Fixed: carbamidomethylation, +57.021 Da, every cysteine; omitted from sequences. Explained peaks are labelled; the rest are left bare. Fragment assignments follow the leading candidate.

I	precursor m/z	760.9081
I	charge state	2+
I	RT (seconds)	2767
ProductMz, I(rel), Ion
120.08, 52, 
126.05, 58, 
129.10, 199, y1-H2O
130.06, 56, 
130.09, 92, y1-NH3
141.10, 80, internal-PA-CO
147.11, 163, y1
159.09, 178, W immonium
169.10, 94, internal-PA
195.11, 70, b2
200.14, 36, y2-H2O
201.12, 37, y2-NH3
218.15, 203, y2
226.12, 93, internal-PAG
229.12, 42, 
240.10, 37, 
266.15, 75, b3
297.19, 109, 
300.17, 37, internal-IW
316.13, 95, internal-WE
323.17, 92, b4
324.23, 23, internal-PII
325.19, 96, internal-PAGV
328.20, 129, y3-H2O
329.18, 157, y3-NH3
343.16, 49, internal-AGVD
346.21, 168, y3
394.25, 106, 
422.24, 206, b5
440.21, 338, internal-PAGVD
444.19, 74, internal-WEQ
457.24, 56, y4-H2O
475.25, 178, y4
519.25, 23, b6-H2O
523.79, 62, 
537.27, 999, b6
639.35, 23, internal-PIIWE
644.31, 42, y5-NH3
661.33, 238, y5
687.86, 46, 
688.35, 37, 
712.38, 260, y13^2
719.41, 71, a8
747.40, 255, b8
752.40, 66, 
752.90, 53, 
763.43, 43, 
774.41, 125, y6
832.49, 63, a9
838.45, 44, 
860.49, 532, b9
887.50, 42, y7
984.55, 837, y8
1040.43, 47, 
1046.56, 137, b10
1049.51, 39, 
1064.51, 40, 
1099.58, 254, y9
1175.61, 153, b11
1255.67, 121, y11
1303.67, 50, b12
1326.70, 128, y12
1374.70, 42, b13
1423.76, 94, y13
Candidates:
1. PPAGVDPIIWEQAK (confidence 99%)
Mods: none; Formula: C71H109N17O20; Calculated mass: 1519.8035 Da; Precursor error: -1.2 ppm; Explained intensity: 89%; Species: Homo sapiens; Neutral mass: 1519.802 Da; Residues the ladder does not order: none

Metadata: Derived from Homo sapiens. The spectra were recorded with HCD fragmentation.